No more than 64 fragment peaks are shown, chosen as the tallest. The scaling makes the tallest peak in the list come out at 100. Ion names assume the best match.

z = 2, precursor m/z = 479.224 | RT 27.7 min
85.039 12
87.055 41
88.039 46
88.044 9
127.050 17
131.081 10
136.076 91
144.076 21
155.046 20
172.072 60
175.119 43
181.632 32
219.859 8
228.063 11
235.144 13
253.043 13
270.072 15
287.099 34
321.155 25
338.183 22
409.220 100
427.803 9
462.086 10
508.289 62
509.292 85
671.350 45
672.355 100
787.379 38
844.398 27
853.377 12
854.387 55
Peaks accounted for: 175.119 y1 +R, 338.183 y2 +Y, 409.220 y3 +A, 508.289 y4 +V, 671.350 y5 +Y, 172.072 b2 +NG, 287.099 b3 +D, 321.155 y2-NH3, 155.046 b2-NH3, 270.072 b3-NH3, 87.055 a1, 144.076 a2, 88.039 imm. D, 136.076 imm. Y
Candidate peptides:
1. NGDYVAYR (high, 99%)
Mods: none | Chemical formula: C42H60N12O14 | Calculated mass: 956.4352 Da | Explained intensity: 57% | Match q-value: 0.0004 | Measured neutral mass: 956.433 Da

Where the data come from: Organism(s): Arabidopsis thaliana. The sample: genotype: DCS2 overexpression (YFP tag); treatment: immunoprecipitation bait DCS2 (YFP tag). Protein cleavage by trypsin. For these measurements the instrument was Orbitrap Fusion and fragmentation was done by HCD.